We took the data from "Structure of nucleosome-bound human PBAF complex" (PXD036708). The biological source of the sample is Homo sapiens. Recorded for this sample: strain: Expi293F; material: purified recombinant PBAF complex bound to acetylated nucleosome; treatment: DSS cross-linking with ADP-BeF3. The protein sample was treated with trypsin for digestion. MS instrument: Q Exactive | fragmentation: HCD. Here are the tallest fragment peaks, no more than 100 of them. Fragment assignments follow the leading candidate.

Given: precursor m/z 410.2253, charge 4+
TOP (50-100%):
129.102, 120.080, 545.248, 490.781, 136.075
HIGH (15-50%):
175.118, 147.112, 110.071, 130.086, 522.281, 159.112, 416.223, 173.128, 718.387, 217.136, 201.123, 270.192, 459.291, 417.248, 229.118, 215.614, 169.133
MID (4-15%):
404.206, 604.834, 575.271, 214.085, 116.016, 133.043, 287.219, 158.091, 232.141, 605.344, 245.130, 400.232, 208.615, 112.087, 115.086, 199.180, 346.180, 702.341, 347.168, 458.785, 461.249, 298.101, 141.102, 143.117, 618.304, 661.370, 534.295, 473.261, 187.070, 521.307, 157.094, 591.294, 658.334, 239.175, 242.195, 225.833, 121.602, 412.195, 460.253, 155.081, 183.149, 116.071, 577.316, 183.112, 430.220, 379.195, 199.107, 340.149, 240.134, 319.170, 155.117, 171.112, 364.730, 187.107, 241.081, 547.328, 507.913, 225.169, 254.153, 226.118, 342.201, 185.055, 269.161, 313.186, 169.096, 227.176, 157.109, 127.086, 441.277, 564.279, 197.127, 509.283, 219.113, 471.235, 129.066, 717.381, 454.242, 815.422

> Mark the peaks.
imm(R-NH3): 112.087
imm(F): 120.080
b_2-NH3²⁺: 127.086
y_1-H2O: 129.102
y_1-NH3: 130.086
imm(C(cam)): 133.043
y_1: 147.112
b_3²⁺: 215.614
a_2: 242.195
b_2: 270.192
KPS internal: 313.186
y_7²⁺: 417.248
b_3: 430.220
y_4-H2O: 441.277
y_8-CH4SO²⁺: 458.785
y_4: 459.291
y_8²⁺: 490.781
b_4: 545.248
y_9²⁺: 547.328
y_10²⁺: 604.834
b_5: 658.334

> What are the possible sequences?
RLC(+57.02)DLFM(+15.99)VKPSKK
P(correct): 0.99

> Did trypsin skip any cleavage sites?
2 (after R1 and K12).

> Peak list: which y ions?
y1, y4, y7, y8, y9 and y10.

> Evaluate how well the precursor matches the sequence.
The calculated m/z is 410.2271, so the error is -4.4 ppm.